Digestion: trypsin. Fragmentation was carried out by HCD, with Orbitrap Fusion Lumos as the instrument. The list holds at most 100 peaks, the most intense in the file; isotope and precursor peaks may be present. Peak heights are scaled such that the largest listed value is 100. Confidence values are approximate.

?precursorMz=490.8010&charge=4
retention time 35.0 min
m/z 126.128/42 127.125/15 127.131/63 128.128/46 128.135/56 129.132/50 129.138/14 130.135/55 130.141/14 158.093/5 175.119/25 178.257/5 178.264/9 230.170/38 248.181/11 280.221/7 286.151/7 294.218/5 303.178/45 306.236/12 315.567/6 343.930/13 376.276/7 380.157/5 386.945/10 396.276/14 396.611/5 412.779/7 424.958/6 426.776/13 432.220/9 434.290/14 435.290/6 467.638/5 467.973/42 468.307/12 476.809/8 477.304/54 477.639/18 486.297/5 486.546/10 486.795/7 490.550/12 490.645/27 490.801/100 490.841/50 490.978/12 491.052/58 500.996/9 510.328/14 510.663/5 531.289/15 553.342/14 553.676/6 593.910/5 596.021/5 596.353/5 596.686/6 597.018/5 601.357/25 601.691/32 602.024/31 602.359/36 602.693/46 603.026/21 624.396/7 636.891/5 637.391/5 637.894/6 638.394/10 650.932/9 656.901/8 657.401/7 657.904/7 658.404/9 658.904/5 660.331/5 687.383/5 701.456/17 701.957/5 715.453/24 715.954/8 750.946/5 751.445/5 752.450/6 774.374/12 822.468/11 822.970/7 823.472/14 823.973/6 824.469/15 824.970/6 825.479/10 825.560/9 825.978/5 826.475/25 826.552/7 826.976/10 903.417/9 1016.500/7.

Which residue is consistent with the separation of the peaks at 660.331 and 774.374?
Between the peaks lies a gap of 114.043, matching asparagine (N), for which the residue mass is 114.043.

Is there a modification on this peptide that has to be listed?
Affirmative: a TMT 6/10/11-plex tag on the N-terminus, a TMT 6/10/11-plex tag on K1 and a TMT 6/10/11-plex tag on K2.

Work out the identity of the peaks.
y1 +R: 175.119
y2 +Q: 303.178
y3 +E: 432.220
y4 +V: 531.289
y5 +E: 660.331
y6 +N: 774.374
y7 +E: 903.417
y8 +L: 1016.500
y9^2 +K[TMT6plex]: 687.383
b1^2 +[TMT6plex]-K[TMT6plex]: 294.218
b2^3 +K[TMT6plex]: 315.567
b4^2 +LE: 593.910
b4^3: 396.276
b5^2 +N: 650.932
b5^3: 434.290
b6^2 +E: 715.453
b6^3: 477.304
b7^3 +V: 510.328
b8^3 +E: 553.342
y1-17: 158.093
y2-17: 286.151
parent-18^4: 486.297
parent-17^4: 486.546
parent^4: 490.801
intact tag: 230.170
reporter: 126.128
reporter: 127.125
reporter: 127.131
reporter: 128.128
reporter: 128.135
reporter: 129.132
reporter: 129.138
reporter: 130.135
reporter: 130.141
b4^3 13C: 396.611
b6^3 13C: 477.639
parent-17^4 13C: 486.795
parent^4 13C: 491.052
b7^3 13C: 510.663
b8^3 13C: 553.676
b6^2 13C: 715.954

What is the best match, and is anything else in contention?
[TMT6plex]-K[TMT6plex]K[TMT6plex]LENEVEQR (very high)

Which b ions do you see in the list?
b1, b2, b4, b5, b6, b7 and b8.

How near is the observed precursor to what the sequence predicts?
m/z calculated: 490.8003. Resulting error: +1.4 ppm.

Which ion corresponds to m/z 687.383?
Assignment for m/z 687.383: y9^2, i.e. the last 9 residues (KLENEVEQR), charge 2+.